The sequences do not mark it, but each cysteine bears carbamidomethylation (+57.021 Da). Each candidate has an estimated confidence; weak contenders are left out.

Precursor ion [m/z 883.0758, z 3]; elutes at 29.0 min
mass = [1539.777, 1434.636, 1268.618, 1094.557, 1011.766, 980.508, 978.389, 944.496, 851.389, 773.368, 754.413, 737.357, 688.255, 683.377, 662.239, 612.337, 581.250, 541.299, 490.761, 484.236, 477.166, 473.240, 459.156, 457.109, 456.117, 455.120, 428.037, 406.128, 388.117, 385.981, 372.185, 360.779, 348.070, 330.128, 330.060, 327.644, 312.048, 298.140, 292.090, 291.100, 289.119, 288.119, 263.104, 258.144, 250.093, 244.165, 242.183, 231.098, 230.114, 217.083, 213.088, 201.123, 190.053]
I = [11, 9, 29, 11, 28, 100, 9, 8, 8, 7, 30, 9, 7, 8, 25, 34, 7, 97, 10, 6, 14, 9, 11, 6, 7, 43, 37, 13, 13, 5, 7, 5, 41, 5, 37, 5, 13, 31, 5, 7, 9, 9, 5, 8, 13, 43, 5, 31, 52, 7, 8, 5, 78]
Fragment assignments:
| m/z | ion |
|---|---|
| 190.053 | b1 |
| 201.123 | int SL |
| 217.083 | int TD |
| 244.165 | y2 |
| 263.104 | a2 |
| 288.119 | int TDA |
| 291.100 | b2 |
| 298.140 | int PEA |
| 388.117 | b3-H2O |
| 406.128 | b3 |
| 459.156 | b4-H2O |
| 477.166 | b4 |
| 490.761 | y10++ |
| 541.299 | y5 |
| 612.337 | y6 |
| 662.239 | b6 |
| 683.377 | y7 |
| 754.413 | y8 |
| 980.508 | y10 |
| 1094.557 | y11 |
| 1268.618 | y13 |
| 1539.777 | y16 |
Best hit: [Acetyl]-M[Oxidation]TDAQGFDALASLSSNPEAAAPAEPK - 99%
Modifications: acetylation on the N-terminus and oxidation on M1
Calculated monoisotopic mass: 2646.2119 Da
Share of listed intensity explained: 57%
Backbone bonds with an ion: 14 of 25
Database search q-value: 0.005
Protein match: Small ribosomal subunit protein uS9 (rpsI, B8H554)

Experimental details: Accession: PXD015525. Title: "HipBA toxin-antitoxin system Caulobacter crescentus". Sample origin: Caulobacter vibrioides NA1000. The sample: strain: NA1000; material: cells; genotype: wild type; time: exponential phase; medium: PYE; extract: SCX fraction, IMAC phosphopeptide enrichment. The peptides come from proteins digested with trypsin. Instrument and fragmentation method: Q Exactive, HCD.